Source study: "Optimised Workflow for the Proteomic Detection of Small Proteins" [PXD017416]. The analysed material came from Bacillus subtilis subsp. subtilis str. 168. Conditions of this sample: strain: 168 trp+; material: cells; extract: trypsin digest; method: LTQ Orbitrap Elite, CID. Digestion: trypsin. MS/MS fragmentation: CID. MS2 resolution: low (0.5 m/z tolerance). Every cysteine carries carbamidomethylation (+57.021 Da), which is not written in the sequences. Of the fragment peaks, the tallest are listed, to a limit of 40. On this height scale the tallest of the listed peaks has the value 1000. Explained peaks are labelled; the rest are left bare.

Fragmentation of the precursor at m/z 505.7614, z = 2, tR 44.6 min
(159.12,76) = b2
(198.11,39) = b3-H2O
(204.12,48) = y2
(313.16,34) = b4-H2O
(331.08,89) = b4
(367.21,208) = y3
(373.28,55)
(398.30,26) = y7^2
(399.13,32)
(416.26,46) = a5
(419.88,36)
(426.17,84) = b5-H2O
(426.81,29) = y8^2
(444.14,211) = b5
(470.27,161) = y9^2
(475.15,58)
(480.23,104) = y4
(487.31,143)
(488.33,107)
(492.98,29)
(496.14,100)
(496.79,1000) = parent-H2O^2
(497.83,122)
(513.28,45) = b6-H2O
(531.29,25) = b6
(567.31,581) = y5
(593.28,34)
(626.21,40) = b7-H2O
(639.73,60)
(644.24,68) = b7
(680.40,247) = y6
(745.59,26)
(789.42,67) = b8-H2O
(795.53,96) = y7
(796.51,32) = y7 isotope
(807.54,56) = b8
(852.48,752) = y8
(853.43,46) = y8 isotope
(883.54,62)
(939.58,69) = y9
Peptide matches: {"ASGDISIYGK": 0.99}
Formula: C44H71N11O16
Monoisotopic mass: 1009.5080 Da
Explained intensity: 83%
Protein match: Manganese transport system ATP-binding protein MntB (mntB, O34338)
Residues: 56-65
Precursor neutral mass: 1009.508 Da